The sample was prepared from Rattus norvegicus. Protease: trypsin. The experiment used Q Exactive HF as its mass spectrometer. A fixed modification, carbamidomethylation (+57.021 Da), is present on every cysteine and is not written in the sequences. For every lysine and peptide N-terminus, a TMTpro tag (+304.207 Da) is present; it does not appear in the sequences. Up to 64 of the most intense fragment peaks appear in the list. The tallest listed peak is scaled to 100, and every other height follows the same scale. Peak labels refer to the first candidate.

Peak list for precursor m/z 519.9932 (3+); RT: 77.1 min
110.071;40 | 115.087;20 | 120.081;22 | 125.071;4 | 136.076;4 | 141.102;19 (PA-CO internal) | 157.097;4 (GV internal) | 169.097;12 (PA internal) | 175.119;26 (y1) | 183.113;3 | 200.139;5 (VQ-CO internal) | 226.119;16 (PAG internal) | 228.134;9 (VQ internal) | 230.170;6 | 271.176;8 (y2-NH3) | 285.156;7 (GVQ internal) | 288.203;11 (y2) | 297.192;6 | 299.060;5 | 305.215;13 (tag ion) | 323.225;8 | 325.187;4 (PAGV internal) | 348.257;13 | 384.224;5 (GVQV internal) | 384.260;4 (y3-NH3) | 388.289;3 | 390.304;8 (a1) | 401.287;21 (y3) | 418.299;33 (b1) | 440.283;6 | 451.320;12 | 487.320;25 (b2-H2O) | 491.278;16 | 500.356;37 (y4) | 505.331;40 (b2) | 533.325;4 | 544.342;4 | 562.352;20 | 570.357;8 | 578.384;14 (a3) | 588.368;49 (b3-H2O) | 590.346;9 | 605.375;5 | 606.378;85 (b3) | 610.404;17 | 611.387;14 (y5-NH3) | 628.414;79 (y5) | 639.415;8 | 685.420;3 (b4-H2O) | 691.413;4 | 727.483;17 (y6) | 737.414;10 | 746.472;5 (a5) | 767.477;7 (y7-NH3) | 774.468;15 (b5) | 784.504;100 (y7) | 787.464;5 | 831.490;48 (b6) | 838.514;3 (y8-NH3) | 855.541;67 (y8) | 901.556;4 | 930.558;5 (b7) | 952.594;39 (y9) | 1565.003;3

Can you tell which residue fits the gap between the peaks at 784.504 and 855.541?
Delta = 71.037; match: alanine (A) (residue mass 71.037).

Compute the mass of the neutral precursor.
M = (m/z − 1.00728) × 3 = 1556.958 Da.

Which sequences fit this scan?
LSTPAGVQVILR - 0.99